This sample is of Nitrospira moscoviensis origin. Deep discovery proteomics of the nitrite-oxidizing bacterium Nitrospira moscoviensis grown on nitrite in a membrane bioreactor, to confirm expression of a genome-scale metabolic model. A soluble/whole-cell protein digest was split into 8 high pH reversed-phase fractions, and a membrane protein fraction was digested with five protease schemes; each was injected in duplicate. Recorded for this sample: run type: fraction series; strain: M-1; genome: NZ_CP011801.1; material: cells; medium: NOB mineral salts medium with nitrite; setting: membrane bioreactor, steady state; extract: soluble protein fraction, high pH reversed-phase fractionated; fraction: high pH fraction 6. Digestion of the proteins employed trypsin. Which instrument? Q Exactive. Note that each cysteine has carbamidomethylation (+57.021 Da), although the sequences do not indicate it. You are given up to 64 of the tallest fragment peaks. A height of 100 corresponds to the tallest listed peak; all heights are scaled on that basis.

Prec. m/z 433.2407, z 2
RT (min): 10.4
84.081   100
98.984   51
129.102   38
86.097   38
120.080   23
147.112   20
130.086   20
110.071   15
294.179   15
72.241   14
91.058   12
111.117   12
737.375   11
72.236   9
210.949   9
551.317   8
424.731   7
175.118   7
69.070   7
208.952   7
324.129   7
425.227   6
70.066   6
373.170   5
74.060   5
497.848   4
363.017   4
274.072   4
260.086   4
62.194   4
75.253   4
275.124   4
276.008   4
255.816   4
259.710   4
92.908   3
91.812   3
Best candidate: KADSGLFK, probability 98%
Mods: none; Monoisotopic mass: 864.4705 Da; Share of listed intensity explained: 58%; Cleavages seen: 4 of 7; Protein match: Uncharacterized protein (NITMOv2_3625, A0A0K2GHC7); Protein positions: 246-253; Species: Nitrospira moscoviensis; Precursor neutral mass: 864.467 Da; Order not fixed by the main ion series: A2-D3, S4-L6
Ions assigned: 84.081 Imm-K-NH3, 86.097 Imm-L/I, 120.080 Imm-F, 129.102 y1-H2O, 130.086 y1-NH3, 147.112 y1, 260.086 internal DSG, 294.179 y2, 373.170 internal DSGL, 424.731 precursor-NH3++, 551.317 y5, 737.375 y7